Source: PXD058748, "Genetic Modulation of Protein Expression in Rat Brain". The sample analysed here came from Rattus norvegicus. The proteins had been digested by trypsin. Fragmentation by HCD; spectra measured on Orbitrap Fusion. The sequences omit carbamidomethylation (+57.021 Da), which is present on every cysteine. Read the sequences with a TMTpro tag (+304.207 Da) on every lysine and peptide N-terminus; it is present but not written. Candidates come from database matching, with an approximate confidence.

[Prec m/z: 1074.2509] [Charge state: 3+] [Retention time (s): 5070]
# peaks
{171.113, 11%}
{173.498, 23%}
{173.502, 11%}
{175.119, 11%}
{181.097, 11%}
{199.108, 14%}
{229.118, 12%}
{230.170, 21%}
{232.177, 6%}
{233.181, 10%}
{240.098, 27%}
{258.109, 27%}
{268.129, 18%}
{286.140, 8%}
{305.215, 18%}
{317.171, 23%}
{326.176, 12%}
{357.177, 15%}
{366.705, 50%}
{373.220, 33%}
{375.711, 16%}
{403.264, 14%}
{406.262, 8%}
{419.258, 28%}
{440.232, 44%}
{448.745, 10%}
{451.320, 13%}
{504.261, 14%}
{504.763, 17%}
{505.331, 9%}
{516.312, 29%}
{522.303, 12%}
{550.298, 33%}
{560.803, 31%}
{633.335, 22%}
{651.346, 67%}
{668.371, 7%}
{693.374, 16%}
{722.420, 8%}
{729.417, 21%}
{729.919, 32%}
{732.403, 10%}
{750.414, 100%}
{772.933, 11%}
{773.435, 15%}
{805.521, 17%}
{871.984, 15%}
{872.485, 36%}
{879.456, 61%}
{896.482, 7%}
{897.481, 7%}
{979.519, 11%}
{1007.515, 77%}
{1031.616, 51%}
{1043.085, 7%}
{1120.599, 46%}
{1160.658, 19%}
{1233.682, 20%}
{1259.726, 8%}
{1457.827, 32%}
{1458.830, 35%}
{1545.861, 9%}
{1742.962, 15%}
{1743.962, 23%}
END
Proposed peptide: NMTVEQLLTGSPTSPTVEPEKPTR (0.99)
Mods: only the fixed ones | Elemental formula: C127[13C]14H236N32[15N]4O46S | Monoisotopic mass: 3219.7306 Da | Precursor mass error: +0.1 ppm | Intensity explained: 72% | Bonds covered: 17 of 23 | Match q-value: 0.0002 | Protein's organism: Rattus norvegicus | Observed mass: 3219.731 Da | Residues whose order the peaks leave open: T9-S11, P12-T13, P15-T16, P19-E20, P22-T23
Matched peaks: 171.113 -> PT-CO internal, 175.119 -> y1, 181.097 -> PT-H2O internal, 199.108 -> PT internal, 229.118 -> VE internal, 240.098 -> EQ-H2O internal, 258.109 -> EQ internal, 268.129 -> SPT-H2O internal, 286.140 -> SPT internal, 305.215 -> intact tag, 357.177 -> VEQ internal, 373.220 -> y3, 403.264 -> y4 2+, 419.258 -> b1, 516.312 -> y6 2+, 522.303 -> a2, 550.298 -> b2, 633.335 -> b3-H2O, 651.346 -> b3, 722.420 -> a4, 729.417 -> y10 2+, 729.919 -> y10 2+ isotope, 732.403 -> b4-H2O, 750.414 -> b4, 772.933 -> y11 2+, 773.435 -> y11 2+ isotope, 805.521 -> y4, 871.984 -> y13 2+, 879.456 -> b5, 979.519 -> a6, 1007.515 -> b6, 1031.616 -> y6, 1120.599 -> b7, 1160.658 -> y7, 1233.682 -> b8, 1259.726 -> y8, 1457.827 -> y10, 1458.830 -> y10 isotope, 1742.962 -> y13, 1743.962 -> y13 isotope